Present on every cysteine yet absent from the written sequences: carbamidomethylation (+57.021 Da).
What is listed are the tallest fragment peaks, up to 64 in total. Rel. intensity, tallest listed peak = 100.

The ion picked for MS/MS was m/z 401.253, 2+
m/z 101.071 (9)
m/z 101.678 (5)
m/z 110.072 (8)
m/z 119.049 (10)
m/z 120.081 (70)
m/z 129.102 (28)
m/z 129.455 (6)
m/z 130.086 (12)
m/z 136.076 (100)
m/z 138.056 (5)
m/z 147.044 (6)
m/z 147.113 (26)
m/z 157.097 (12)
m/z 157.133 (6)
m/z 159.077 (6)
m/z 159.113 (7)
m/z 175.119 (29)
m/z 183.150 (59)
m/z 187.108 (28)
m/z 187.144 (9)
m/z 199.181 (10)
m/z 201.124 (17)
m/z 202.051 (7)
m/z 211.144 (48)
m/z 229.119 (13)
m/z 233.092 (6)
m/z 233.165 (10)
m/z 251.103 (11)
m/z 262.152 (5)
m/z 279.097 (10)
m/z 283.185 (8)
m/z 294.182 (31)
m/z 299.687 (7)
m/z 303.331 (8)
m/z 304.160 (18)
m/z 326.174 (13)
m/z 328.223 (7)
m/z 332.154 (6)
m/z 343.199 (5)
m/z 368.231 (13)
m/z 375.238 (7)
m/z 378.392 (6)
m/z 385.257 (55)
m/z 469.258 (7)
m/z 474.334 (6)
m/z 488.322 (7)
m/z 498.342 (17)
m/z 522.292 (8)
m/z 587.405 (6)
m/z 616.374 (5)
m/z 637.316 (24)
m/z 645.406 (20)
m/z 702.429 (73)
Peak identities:
175.119	y1
385.257	y3
498.342	y4
645.406	y5
702.429	y6
157.097	b2
304.160	b3
368.231	y3-NH3
343.199	y6-NH3^2
129.102	a2
120.081	F immonium
Putative IDs: {"VGFLPIR": 0.98}
Theoretical neutral mass: 800.4909 Da
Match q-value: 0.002
From protein: Dolichyl-diphosphooligosaccharide--protein glycosyltransferase subunit STT3 (STT3, Q5ALU8)
Cleavage: one end was not made by the enzyme

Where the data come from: Protein digestion was performed with trypsin. These are HCD spectra.